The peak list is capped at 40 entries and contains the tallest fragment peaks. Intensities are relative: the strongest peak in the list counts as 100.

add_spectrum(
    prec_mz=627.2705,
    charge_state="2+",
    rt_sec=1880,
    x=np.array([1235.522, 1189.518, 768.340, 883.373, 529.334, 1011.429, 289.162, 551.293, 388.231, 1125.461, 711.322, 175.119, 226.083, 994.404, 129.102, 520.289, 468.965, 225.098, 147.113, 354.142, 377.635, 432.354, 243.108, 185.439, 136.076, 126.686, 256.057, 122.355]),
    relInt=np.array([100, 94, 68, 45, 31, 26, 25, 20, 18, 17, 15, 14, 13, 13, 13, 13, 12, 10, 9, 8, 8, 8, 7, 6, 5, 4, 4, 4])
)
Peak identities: {"y1": 175.119, "y3": 289.162, "y4": 388.231, "y5": 551.293, "y6": 711.322, "y7": 768.340, "y8": 883.373, "y9": 1011.429, "y10": 1125.461, "b2": 243.108, "y9-NH3": 994.404, "b2-H2O": 225.098, "b2-NH3": 226.083, "b3-NH3": 354.142, "imm Y": 136.076}
Peptide: QNQDGC(+57.02)YVGGR (0.99)
Formula: C49H76N18O19S
Monoisotopic mass: 1252.5255 Da
Precursor error: +0.8 ppm
Bonds covered: 9 of 10
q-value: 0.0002
Neutral mass: 1252.526 Da

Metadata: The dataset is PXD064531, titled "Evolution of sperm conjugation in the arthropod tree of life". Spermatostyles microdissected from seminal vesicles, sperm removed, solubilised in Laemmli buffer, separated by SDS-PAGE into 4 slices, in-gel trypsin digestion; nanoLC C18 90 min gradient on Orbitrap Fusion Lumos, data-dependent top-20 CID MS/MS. The sample: organism: Cuerna striata; material: spermatostyles (pooled from several males); extract: SDS-PAGE gel slice, in-gel tryptic digest; fraction: gel slice 3. Protease used: trypsin. Analysis was carried out on Orbitrap Fusion Lumos.